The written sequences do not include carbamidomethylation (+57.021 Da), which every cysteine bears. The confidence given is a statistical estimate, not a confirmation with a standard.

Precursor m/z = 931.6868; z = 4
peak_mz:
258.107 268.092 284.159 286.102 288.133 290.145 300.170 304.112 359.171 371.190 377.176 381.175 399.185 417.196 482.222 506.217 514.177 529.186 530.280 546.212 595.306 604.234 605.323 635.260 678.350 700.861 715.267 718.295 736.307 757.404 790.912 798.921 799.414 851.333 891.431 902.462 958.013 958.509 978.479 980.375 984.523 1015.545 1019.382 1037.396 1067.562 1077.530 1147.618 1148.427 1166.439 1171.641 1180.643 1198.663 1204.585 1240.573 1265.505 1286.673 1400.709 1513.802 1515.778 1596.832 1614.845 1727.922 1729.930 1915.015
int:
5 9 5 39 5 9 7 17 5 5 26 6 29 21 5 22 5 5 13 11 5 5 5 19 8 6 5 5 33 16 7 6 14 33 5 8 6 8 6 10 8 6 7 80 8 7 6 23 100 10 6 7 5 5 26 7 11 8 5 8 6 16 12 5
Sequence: DSTLIMQLLRDNLTLWTSDNQVEGEDTEESRD
Probability: 99%
Theoretical neutral mass: 3722.7217 Da | Precursor error: -1.0 ppm | Matched intensity: 76% | Bond coverage: 21 of 31 | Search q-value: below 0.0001 | Protein: Tyrosine 3-monooxygenase/tryptophan 5-monooxygenase activation protein, beta polypeptide like (LOC115567184, A0A671V5M6) | Protein positions: 217-248 | Taxon: Sparus aurata | Precursor neutral mass: 3722.718 Da | Residues the ladder does not order: D1-T3, M6-L8, W16-Q21, R31-D32
Assigned peaks: 286.102 b3-H2O; 288.133 internal WT; 290.145 y2; 300.170 internal LW; 304.112 b3; 377.176 y3; 399.185 b4-H2O; 417.196 b4; 506.217 y4; 530.280 b5; 635.260 y5; 700.861 b12++; 718.295 y6-H2O; 736.307 y6; 757.404 b13++; 798.921 b14-H2O++; 799.414 b14-NH3++; 851.333 y7; 902.462 b8; 980.375 y8; 1015.545 b9; 1019.382 y9-H2O; 1037.396 y9; 1148.427 y10-H2O; 1166.439 y10; 1171.641 b10; 1265.505 y11; 1286.673 b11; 1400.709 b12; 1513.802 b13; 1596.832 b14-H2O; 1614.845 b14; 1727.922 b15

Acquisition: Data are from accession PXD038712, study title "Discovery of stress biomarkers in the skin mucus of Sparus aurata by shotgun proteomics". Sample origin: Sparus aurata. The sample: material: skin mucus; treatment: hypoxia. Enzyme used for proteolysis: trypsin. Data acquired on Q Exactive.